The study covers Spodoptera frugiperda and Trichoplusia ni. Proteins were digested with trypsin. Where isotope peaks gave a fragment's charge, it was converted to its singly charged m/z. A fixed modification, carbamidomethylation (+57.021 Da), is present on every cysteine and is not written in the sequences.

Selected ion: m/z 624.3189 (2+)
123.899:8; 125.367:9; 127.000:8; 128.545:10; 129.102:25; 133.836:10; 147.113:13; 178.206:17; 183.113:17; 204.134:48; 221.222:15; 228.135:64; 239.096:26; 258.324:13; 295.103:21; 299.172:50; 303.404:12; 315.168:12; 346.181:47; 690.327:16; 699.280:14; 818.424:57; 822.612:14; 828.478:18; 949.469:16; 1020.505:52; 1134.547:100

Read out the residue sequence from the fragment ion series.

A neutral mass of 1246.623 Da follows from the precursor at m/z 624.3189 with charge 2+.

y-ion ladder, read starting at the C-terminus, from H2O plus a proton (19.018):
y1 147.113: +128.095 = K
y2 204.134: +57.021 = G
y ion 690.327: +486.193 = a gap that this step does not resolve
y ion 818.424: +128.097 = K
y ion 949.469: +131.045 = M
y ion 1020.505: +71.036 = A
y ion 1134.547: +114.042 = N
Mass difference, last y ion to MH+: 113.08 = L/I

Starting from a proton (1.007), the b series reads from the N-terminus:
b2 228.135: +227.128 = possibly A + R, or L/I + N, or Q + V
b3 299.172: +71.037 = A

These steps get as far as LNAMK(486.193 Da)GK, leaving the gaps open. Read L as L or I.

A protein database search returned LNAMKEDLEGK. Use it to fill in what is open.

486.193: EDLE, 486.196 by calculation
Calculated mass 1246.623 Da; observed 1246.623 Da.

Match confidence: almost certain, 99%
Annotation: 1134.547 (y10), 228.135 (b2), 818.424 (y7), 1020.505 (y9), 299.172 (b3), 204.134 (y2), 129.102 (y1-H2O), 690.327 (y6), 949.469 (y8), 147.113 (y1), 315.168 (y3-H2O)